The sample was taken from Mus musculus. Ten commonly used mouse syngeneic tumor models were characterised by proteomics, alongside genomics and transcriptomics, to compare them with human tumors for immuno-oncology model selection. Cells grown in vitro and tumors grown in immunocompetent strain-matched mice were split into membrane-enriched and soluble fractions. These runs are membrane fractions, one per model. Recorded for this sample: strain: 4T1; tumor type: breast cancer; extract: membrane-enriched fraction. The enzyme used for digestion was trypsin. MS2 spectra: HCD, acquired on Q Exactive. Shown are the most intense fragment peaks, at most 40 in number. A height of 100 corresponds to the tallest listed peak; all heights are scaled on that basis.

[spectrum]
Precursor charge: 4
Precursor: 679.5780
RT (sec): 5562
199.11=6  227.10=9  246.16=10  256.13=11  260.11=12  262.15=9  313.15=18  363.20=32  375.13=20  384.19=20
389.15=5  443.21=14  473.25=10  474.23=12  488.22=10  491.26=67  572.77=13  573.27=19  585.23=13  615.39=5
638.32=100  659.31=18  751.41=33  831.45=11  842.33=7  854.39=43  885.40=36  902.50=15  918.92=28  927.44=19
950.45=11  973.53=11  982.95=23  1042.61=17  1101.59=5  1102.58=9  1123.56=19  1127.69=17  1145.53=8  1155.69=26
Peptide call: VC[Carbamidomethyl]DILKQEHPEWGDEQLFQTSR
Estimated probability: 99%
Modifications: carbamidomethylation on C2
Molecular formula: C118H179N33O39S
Bonds covered: 11 of 21
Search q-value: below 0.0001
Marked peaks:
262.15 → y2
363.20 → y3
491.26 → y4
638.32 → y5
751.41 → y6
260.11 → b2
375.13 → b3
488.22 → b4
1123.56 → b9
854.39 → b14++
918.92 → b15++
982.95 → b16++
473.25 → y4-H2O
474.23 → y4-NH3
199.11 → PE-CO internal
227.10 → PE internal
389.15 → C[Carbamidomethyl]DI internal
585.23 → PEWGD internal